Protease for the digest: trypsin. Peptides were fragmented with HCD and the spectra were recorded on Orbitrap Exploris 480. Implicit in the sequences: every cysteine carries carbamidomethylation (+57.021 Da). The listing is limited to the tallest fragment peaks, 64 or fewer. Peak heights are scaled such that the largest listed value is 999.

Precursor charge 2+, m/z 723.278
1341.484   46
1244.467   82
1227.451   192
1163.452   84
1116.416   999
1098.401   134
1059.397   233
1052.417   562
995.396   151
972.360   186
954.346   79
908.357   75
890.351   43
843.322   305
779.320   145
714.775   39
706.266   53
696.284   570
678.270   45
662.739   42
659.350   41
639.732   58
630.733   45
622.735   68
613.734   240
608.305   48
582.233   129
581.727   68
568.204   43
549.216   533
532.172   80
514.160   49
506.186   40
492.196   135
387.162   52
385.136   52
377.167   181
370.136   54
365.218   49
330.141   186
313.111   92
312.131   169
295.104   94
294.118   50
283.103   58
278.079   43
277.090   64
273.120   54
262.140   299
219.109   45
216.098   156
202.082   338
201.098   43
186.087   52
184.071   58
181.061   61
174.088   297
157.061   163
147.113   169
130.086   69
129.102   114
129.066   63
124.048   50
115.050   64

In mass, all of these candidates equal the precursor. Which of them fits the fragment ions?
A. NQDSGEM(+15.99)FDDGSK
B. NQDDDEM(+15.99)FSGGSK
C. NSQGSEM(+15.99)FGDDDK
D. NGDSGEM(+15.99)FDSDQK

C, i.e. NSQGSEM(+15.99)FGDDDK.

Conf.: 0.99
Peak annotations: 147.11 y1, 262.14 y2, 377.17 y3, 492.20 y4, 549.22 y5, 696.28 y6, 843.32 y7, 972.36 y8, 1059.40 y9, 1116.42 y10, 1244.47 y11, 622.74 y11^2+, 202.08 b2, 330.14 b3, 387.16 b4, 129.10 y1-H2O, 130.09 y1-NH3, 678.27 y6-H2O, 779.32 y7-CH4SO, 908.36 y8-CH4SO, 995.40 y9-CH4SO, 1052.42 y10-CH4SO, 1098.40 y10-H2O, 1227.45 y11-NH3, 613.73 y11-H2O^2+, 184.07 b2-H2O, 312.13 b3-H2O, 313.11 b3-NH3, 370.14 b4-NH3, 174.09 a2, 186.09 QG internal, 216.10 SQ internal, 273.12 SQG internal